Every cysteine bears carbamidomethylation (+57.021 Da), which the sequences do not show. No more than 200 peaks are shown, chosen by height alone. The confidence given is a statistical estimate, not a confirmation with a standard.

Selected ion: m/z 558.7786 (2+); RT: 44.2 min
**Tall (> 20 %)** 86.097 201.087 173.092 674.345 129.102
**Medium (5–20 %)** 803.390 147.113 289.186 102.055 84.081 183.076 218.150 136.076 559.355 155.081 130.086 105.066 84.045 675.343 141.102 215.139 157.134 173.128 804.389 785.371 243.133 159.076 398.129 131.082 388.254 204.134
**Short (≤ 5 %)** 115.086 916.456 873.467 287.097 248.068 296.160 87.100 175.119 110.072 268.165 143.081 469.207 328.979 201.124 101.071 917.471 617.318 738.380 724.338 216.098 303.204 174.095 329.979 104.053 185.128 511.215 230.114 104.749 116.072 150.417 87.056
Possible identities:
1. EALEGNDVAAK, very strong
Modified residues: none
Chemical formula: C46H77N13O19
Theoretical neutral mass: 1115.5459 Da
Precursor error: -2.9 ppm
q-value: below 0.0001
Measured neutral mass: 1115.543 Da
Residues the ladder does not order: E1-A2, N6-D7
Labelled peaks: 86.097 [Imm-L/I], 201.087 [b2], 173.092 [a2], 674.345 [y7], 129.102 [y1-18], 803.390 [y8], 147.113 [y1], 289.186 [y3], 102.055 [a1], 84.081 [Imm-K-17], 183.076 [b2-18], 218.150 [y2], 130.086 [y1-17], 84.045 [Imm-E-18], 675.343 [y7 iso1], 215.139 [int(LE-28)], 157.134 [int(AL-28)], 804.389 [y8 iso1], 785.371 [y8-18], 243.133 [int(LE)], 388.254 [y4], 115.086 [int(AA-28)], 287.097 [int(GND)], 296.160 [b3-18], 87.100 [Imm-L/I iso1], 143.081 [int(AA)], 201.124 [y2-17], 617.318 [y6], 174.095 [a2 iso1], 185.128 [int(AL)], 87.056 [Imm-N]

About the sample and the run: The sample analysed here came from Glycine max. Experimental condition: material: leaf; setting: growth chamber, vermiculite; time: 28 days after planting. Protein digestion was performed with trypsin. MS instrument: Q Exactive HF.